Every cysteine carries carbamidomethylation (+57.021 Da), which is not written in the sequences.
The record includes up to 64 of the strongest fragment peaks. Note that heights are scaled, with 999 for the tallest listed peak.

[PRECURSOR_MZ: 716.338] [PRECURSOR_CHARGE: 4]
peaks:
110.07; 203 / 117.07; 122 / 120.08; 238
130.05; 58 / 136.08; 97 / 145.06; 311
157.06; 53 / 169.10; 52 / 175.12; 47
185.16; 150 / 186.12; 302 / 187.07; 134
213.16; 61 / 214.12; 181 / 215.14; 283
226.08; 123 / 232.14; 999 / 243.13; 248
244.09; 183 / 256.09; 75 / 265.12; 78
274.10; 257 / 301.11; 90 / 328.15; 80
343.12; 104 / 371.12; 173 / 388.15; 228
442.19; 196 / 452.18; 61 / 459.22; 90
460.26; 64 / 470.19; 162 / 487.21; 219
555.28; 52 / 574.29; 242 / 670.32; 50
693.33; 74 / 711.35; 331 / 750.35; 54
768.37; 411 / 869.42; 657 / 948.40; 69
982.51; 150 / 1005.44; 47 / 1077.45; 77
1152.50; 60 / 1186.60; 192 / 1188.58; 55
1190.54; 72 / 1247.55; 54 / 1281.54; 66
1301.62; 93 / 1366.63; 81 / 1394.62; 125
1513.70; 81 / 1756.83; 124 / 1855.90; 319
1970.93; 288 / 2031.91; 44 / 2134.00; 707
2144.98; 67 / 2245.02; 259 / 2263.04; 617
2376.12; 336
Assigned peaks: 175.12 -> y(1) +R; 232.14 -> y(2) +G; 574.29 -> y(5) +NID; 711.35 -> y(6) +H; 768.37 -> y(7) +G; 869.42 -> y(8) +T; 982.51 -> y(9) +I; 1186.60 -> y(11) +GF; 1301.62 -> y(12) +D; 1513.70 -> y(14) +PD; 1756.83 -> y(16) +SR; 1855.90 -> y(17) +V; 1970.93 -> y(18) +D; 2134.00 -> y(19) +Y; 2263.04 -> y(20) +E; 2376.12 -> y(21) +I; 145.06 -> b(2) +SG; 274.10 -> b(3) +E; 388.15 -> b(4) +N; 487.21 -> b(5) +V; 2245.02 -> y(20)-H2O; 256.09 -> b(3)-H2O; 371.12 -> b(4)-NH3; 470.19 -> b(5)-NH3; 117.07 -> a(2); 459.22 -> a(5); 185.16 -> internal-VI-CO; 186.12 -> internal-NV-CO; 187.07 -> internal-GE; 213.16 -> internal-VI; 214.12 -> internal-NV; 215.14 -> internal-IT; 226.08 -> internal-EN-H2O; 243.13 -> internal-IE; 244.09 -> internal-EN; 301.11 -> internal-GEN; 110.07 -> H immonium; 120.08 -> F immonium; 136.08 -> Y immonium
Possible sequences:
* SGENVIEYDVSRPDDGFITGHNIDGR (0.99)
Bonds covered: 19 of 25

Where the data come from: The study's record names Spodoptera frugiperda and Trichoplusia ni. Recorded for this sample: strain: Sf21; material: cells; extract: tryptic peptides, high pH reversed-phase prefractionated; method: MaxQuant Andromeda peak list, HCD FTMS. The protease here was trypsin. Fragments with a clear isotope pattern were recalculated as singly charged ions.